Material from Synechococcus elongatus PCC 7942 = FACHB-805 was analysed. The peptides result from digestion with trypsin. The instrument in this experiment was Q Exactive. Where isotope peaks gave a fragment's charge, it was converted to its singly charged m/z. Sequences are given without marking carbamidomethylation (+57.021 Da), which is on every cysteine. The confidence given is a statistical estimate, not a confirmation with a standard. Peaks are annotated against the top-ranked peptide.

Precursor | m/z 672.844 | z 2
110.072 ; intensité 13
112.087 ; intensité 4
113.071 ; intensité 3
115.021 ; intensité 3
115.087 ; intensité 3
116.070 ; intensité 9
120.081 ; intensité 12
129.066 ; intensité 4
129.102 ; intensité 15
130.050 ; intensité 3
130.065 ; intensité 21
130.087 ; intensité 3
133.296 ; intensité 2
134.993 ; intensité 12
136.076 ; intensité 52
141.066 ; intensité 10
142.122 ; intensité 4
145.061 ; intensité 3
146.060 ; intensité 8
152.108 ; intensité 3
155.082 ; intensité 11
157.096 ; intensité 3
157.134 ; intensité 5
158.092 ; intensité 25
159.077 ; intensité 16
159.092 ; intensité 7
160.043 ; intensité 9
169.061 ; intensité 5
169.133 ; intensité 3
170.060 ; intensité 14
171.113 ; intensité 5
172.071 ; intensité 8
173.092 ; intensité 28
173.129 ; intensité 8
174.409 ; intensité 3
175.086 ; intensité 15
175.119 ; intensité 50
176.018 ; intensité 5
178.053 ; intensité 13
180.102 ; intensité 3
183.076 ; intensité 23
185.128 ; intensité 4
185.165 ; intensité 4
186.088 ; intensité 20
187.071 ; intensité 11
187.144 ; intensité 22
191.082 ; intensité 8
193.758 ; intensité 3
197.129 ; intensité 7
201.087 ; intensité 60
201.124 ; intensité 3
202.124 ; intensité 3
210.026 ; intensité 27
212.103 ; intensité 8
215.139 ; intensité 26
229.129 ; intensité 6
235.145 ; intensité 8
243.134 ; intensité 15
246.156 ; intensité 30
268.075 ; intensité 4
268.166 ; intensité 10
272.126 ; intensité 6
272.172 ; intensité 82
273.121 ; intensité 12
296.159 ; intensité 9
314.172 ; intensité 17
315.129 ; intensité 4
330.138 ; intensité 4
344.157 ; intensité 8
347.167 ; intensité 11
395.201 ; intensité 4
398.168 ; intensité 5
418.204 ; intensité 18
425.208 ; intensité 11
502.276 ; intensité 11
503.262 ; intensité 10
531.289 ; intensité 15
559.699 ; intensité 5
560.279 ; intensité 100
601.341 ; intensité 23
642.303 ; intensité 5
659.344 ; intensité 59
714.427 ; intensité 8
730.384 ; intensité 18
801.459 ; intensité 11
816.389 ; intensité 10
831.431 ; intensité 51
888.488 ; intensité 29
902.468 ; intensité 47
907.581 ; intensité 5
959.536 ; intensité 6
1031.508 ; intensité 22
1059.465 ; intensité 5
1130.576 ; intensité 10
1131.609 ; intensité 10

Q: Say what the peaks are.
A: {"y1 +R": 175.12, "y3 +GD": 347.17, "y4 +A": 418.20, "y5 +L": 531.29, "y6 +Q": 659.34, "y7 +A": 730.38, "y8 +T": 831.43, "y9 +A": 902.47, "y10 +E": 1031.51, "b2 +EA": 201.09, "b3 +L": 314.17, "y1-NH3": 158.09, "y2-NH3": 273.12, "y3-NH3": 330.14, "b2-H2O": 183.08, "b3-H2O": 296.16, "a2": 173.09, "imm R-NH3": 112.09}

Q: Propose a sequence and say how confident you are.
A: EALEATAQLAGDR, probability 99%

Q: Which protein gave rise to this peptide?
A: GST N-terminal domain-containing protein (Synpcc7942_0771, Q31Q66), residues 368 to 380.

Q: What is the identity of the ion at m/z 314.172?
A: Ion: b3. m/z: 314.172. Corresponds to the first 3 residues (EAL), charge 1+.